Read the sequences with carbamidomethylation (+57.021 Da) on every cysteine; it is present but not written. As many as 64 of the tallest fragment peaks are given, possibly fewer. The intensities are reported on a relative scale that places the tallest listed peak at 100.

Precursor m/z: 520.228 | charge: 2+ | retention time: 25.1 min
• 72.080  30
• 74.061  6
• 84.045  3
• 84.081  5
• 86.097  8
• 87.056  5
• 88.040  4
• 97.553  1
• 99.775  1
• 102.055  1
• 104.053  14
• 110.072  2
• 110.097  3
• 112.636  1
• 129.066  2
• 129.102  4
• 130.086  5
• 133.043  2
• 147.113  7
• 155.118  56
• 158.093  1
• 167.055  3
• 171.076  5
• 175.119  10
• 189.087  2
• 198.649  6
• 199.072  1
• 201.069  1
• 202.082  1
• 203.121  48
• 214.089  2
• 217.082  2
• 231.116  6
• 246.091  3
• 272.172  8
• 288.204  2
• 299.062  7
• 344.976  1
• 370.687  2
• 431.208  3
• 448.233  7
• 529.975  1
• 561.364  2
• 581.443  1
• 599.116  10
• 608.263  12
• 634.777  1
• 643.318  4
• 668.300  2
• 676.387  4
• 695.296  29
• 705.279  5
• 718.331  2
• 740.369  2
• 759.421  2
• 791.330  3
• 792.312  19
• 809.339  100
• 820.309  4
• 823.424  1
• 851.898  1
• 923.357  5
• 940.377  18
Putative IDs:
1. VMNSCCLR, confident
Elemental formula: C39H70N14O13S3
Calculated mass: 1038.4409 Da
Backbone bonds with an ion: 7 of 7
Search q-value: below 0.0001
Taxon: Schistosoma mansoni
Order not fixed by the main ion series: none
Fragment annotation: immonium V = 72.080, immonium L/I = 86.097, immonium N = 87.056, immonium M = 104.053, immonium C(cam) = 133.043, y1-17 = 158.093, y1 = 175.119, internal NS = 202.082, a2 = 203.121, b2 = 231.116, internal MN = 246.091, y2 = 288.204, y3-17 = 431.208, y3 = 448.233, y4 = 608.263, y5 = 695.296, y6-18 = 791.330, y6-17 = 792.312, y6 = 809.339, y7-17 = 923.357, y7 = 940.377

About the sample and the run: The sample under study is from Schistosoma mansoni. Sample details: material: esophageal fragment; time: adult, 45 days after mouse infection. Protease used: trypsin.